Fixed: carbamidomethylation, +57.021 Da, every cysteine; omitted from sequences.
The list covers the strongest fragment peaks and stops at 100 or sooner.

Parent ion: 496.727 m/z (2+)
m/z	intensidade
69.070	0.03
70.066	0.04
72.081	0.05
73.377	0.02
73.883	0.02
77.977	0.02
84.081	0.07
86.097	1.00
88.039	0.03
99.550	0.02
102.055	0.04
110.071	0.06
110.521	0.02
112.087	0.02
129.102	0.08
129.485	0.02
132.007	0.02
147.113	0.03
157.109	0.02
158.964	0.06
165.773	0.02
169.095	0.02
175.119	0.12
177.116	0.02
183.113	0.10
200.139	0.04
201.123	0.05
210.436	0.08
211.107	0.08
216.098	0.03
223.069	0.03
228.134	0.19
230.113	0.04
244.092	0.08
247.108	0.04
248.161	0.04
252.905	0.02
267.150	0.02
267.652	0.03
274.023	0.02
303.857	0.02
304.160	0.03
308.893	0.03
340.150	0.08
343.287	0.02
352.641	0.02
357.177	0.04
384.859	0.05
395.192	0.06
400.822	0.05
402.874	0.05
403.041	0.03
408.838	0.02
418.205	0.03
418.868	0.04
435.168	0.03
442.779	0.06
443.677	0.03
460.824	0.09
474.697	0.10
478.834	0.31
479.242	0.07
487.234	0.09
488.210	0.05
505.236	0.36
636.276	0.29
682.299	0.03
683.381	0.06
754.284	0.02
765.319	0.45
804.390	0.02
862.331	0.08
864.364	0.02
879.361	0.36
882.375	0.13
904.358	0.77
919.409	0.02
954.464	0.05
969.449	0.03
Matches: {"INEMSNER": 0.99}
Formula: C38H65N13O16S
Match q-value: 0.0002
Source protein: Fe-S oxidoreductase (NCAV_1498, A0A2K5ASS7)
Species: Candidatus Nitrosocaldus
Order taken from the database: none
Identified fragments:
- 86.097: imm L/I
- 102.055: imm E
- 112.087: imm R-NH3
- 157.109: y1-H2O
- 175.119: y1
- 200.139: a2
- 211.107: b2-NH3
- 216.098: int NE-CO
- 228.134: b2
- 244.092: int NE
- 304.160: y2
- 340.150: b3-NH3
- 357.177: b3
- 418.205: y3
- 505.236: y4
- 636.276: y5
- 765.319: y6
- 862.331: y7-NH3
- 879.361: y7

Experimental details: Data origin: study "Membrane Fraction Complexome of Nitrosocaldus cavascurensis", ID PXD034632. In terms of species, the sample is from Candidatus Nitrosocaldus cavascurensis. Cleavage enzyme: trypsin. The measurements were made on Q Exactive HF. Peaks come from MaxQuant's processed lists, in which most multiply charged fragments are given as 1+.